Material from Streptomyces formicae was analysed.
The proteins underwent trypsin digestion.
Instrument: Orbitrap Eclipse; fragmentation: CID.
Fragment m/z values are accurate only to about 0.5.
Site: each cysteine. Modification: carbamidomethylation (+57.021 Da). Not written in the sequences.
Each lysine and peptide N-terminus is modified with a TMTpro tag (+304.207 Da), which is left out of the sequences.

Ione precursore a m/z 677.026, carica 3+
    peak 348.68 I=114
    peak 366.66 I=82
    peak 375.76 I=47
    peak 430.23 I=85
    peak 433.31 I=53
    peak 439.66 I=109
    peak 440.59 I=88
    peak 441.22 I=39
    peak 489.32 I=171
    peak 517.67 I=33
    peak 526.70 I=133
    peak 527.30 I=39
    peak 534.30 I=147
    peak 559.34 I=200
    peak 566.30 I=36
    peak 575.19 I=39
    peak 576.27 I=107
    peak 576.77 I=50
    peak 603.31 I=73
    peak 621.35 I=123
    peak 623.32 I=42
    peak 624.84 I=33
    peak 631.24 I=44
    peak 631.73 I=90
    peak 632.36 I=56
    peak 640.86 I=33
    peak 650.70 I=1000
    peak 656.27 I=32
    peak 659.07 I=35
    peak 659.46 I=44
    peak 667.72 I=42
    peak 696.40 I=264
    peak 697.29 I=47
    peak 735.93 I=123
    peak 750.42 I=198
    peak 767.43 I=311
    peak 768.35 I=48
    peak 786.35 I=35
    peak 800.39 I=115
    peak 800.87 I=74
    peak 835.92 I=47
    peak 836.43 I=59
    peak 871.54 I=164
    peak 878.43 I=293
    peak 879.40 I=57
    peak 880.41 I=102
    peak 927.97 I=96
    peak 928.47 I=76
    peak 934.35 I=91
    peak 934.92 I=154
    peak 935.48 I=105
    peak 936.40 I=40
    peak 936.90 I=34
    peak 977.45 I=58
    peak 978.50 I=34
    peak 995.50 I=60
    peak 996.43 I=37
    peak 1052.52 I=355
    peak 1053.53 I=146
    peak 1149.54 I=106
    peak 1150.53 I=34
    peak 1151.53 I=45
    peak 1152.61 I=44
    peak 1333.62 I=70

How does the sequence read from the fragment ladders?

Precursor m/z 677.026, charge 3+, neutral mass 2028.056 Da.

y ladder, starting at 19.018 for water plus a proton, read from the C-terminus:
y ion 430.23: +411.21 = residues left unassigned
y ion 559.34: +129.11 = E
y ion 696.40: +137.06 = H
y ion 767.43: +71.03 = A
y ion 880.41: +112.98 = L/I
y ion 995.50: +115.09 = D
y ion 1052.52: +57.02 = G
y ion 1151.53: +99.01 = V
What is left from the last y ion to MH+: 877.53 = residues left unassigned

b-ion ladder, read starting at the N-terminus, from a single proton (1.007):
b ion 433.31: +432.30 = a gap (could be Q, or A + G, after taking off the terminal +304.21, in either order)
b ion 534.30: +100.99 = T
b ion 621.35: +87.05 = S
b ion 750.42: +129.07 = E
b ion 878.43: +128.01 = Q
b ion 977.45: +99.02 = V
b ion 1149.54: +172.09 = a gap (could be A + T, or D + G, in either order)
b ion 1333.62: +184.08 = a gap (could be A + L/I, or P + S, in either order)

From these steps alone: (432.30 Da)TSEQVGDLAHE(411.21 Da). L is written for L/I.

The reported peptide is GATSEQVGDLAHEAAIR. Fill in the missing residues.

(tmtpro)-GA accounts for the 432.30 gap (calc. 432.266).
AAIR accounts for the 411.21 gap (calc. 411.259).
The whole peptide comes to 2028.056 Da, against 2028.056 measured.

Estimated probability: 0.99
Ions assigned: y4 (430.23), y5 (559.34), y6 (696.40), y6++ (348.68), y7 (767.43), y8 (880.41), y9 (995.50), y10 (1052.52), y10++ (526.70), y11 (1151.53), y11++ (576.27), b2 (433.31), b3 (534.30), b4 (621.35), b5 (750.42), b6 (878.43), b7 (977.45), b9 (1149.54), b9++ (575.19), b11 (1333.62), b12++ (735.93), b13++ (800.39), b14++ (835.92), b15++ (871.54), b16++ (927.97), b4-H2O (603.31), b9-H2O++ (566.30), y9-H2O++ or b7++ (489.32), y6 M+1 (697.29), y7 M+1 (768.35), b6 M+1 (879.40), y9 M+1 (996.43), y10 M+1 (1053.53), b9 M+1 (1150.53)